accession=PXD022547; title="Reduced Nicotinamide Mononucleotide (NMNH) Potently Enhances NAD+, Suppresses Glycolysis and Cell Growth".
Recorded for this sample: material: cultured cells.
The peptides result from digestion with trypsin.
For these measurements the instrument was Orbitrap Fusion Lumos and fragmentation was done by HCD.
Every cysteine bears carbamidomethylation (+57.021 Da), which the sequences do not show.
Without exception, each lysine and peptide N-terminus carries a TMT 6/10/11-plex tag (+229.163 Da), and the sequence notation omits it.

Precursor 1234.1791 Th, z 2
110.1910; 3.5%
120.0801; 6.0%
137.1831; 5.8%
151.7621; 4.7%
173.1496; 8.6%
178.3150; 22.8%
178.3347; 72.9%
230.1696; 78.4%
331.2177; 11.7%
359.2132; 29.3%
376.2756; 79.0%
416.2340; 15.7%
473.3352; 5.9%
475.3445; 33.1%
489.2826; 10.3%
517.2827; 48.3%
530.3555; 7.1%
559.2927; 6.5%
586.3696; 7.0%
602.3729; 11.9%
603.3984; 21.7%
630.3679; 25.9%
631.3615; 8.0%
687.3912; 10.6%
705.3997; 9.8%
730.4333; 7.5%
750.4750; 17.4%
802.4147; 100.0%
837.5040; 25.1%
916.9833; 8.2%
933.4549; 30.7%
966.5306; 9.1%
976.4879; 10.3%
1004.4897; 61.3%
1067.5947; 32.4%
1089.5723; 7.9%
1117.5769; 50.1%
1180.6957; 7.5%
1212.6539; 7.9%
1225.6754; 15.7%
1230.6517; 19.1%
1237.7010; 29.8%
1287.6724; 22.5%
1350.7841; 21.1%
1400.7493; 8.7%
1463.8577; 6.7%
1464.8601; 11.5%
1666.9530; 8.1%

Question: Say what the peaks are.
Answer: 376.28 (y1 +K) | 475.34 (y2 +V) | 603.40 (y3 +Q) | 750.48 (y4 +F) | 837.50 (y5 +S) | 1067.59 (y7 +TE) | 1237.70 (y9 +GI) | 1350.78 (y10 +L) | 1463.86 (y11 +I) | 359.21 (b1 +E) | 416.23 (b2 +G) | 517.28 (b3 +T) | 630.37 (b4 +I) | 687.39 (b5 +G) | 802.41 (b6 +D) | 933.45 (b7 +M) | 1004.49 (b8 +A) | 1117.58 (b9 +I) | 1230.65 (b10 +L) | 1287.67 (b11 +G) | 1212.65 (b10-H2O) | 331.22 (a1) | 489.28 (a3) | 602.37 (a4) | 1225.68 (precursor-NH3++) | 120.08 (Imm-F) | 230.17 (intact tag) | 1464.86 (y11 M+1)

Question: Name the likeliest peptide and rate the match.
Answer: EGTIGDMAILGITESFQVK
Conf.: 0.99
Not ruled out: none in contention

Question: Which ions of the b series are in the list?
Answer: b1, b2, b3, b4, b5, b6, b7, b8, b9, b10 and b11.

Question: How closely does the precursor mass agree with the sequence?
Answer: -0.4 ppm, based on a calculated m/z of 1234.1796.

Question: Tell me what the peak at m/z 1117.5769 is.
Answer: The ion at m/z 1117.5769 is b9, corresponding to the first 9 residues (EGTIGDMAI), charge 1+.

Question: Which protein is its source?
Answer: T-complex protein 1 subunit beta (CCT2, P78371), residues 482 to 500.